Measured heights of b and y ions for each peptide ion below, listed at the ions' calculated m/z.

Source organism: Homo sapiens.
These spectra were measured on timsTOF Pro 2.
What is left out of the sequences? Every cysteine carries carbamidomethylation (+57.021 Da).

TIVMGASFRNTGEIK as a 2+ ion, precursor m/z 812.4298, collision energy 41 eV
260.197 685 y2
314.207 459 b3
445.248 999 b4
446.261 201 y4
502.269 322 b5
547.309 725 y5
573.307 999 b6
817.453 637 y7
963.508 491 b9
964.521 290 y8
1051.553 781 y9
1077.551 491 b10
1122.590 806 y10
1178.599 516 b11
1179.612 548 y11
1235.620 201 b12
1310.652 660 y12
1364.663 637 b13
1409.721 862 y13
1477.747 282 b14

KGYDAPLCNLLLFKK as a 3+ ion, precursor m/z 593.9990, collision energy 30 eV
316.656 734 b6++
422.276 567 y3
535.251 549 b5
535.360 530 y4
566.776 999 b10++
623.373 629 y10++
632.304 574 b6
648.444 660 y5
745.388 351 b7
797.937 728 y13++
875.571 290 y7
905.419 697 b8
1019.461 697 b9
1035.602 345 y8
1132.546 500 b10

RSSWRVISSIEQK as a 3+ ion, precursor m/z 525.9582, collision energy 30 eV
275.171 226 y2
337.180 285 b5++
386.714 390 b6++
404.214 131 y3
443.256 341 b7++
486.772 144 b8++
517.252 198 b4
517.298 241 y4
530.288 349 b9++
586.830 719 b10++
604.330 367 y5
651.352 999 b11++
673.353 136 b5
691.362 190 y6
710.383 647 y12++
715.381 401 b12++
804.446 167 y7
903.515 131 y8

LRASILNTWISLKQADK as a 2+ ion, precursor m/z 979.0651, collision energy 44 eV
270.192 999 b2
428.262 393 b4
541.346 904 b5
589.330 645 y5
768.473 653 b7
1168.684 566 b10
1496.895 354 b13

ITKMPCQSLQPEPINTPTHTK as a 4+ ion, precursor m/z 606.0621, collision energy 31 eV
215.139 411 b2
292.164 579 y5++
366.183 419 b6++
385.219 366 y3
456.251 945 y8++
473.728 325 b8++
486.267 444 y4
504.777 613 y9++
583.320 510 y5
594.299 999 b10++
617.825 686 y11++
642.826 510 b11++
684.367 542 y6
731.358 481 b6
755.873 358 b13++
798.410 284 y7
911.495 214 y8
946.448 218 b8
974.483 308 y17++
1008.547 382 y9
1059.533 345 b9
1137.590 440 y10
1187.591 144 b10
1234.643 259 y11

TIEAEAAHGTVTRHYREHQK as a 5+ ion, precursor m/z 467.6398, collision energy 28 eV
215.139 351 b2
412.230 224 y3
491.235 33 b10++
499.252 420 y7++
541.273 188 y4
577.302 619 y8++
627.826 214 y9++
677.360 492 y10++
697.374 398 y5
727.884 319 y11++
756.395 999 y12++
824.924 619 y13++
860.437 319 y6
860.443 326 y14++
895.961 235 y15++
897.456 489 b16++
960.483 579 y16++
997.496 478 y7

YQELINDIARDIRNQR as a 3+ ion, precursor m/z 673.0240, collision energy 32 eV
292.129 566 b2
343.706 877 y5++
421.172 283 b3
534.256 283 b4
571.331 739 y9++
647.340 410 b5
685.866 425 y11++
686.406 371 y5
742.408 436 y12++
761.383 291 b6
798.950 456 y13++
801.433 299 y6
863.471 999 y14++
876.410 299 b7
921.977 314 b15++
927.501 651 y15++
1331.659 589 b11

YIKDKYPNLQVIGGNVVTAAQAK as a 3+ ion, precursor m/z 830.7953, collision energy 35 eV
218.150 258 y2
277.155 423 b2
346.208 24 y3
417.246 358 y4
451.259 269 y9++
488.283 348 y5
511.769 364 b8++
564.822 356 y12++
568.311 239 b9++
589.330 513 y6
614.356 301 y13++
632.340 261 b10++
648.372 212 b5
678.386 318 y14++
681.874 999 b11++
688.399 391 y7
738.417 513 b12++
766.927 421 b13++
787.467 179 y8
795.438 261 b14++
811.435 271 b6
840.476 442 y17++
852.459 217 b15++
901.510 345 y9
901.994 491 b16++
922.007 337 y18++
951.528 519 b17++
958.532 155 y10
986.055 182 y19++
1002.052 233 b18++
1015.553 497 y11
1022.531 141 b8
1037.570 310 b19++
1043.568 342 y20++
1073.089 220 b20++
1107.616 285 y21++
1128.637 299 y12
1135.615 187 b9
1227.706 157 y13
1263.673 117 b10
1355.764 242 y14
1362.742 174 b11
1475.826 290 b12

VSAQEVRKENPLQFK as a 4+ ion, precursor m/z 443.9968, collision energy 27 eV
294.181 44 y2
316.692 392 y5++
422.240 661 y3
449.759 637 b8++
535.324 602 y4
580.333 279 y9++
619.828 382 b11++
629.867 387 y10++
632.377 970 y5
676.370 857 b12++
694.388 710 y11++
746.420 313 y6
758.418 999 y12++
770.416 568 b7
793.936 407 y13++
837.452 411 y14++
875.462 602 y7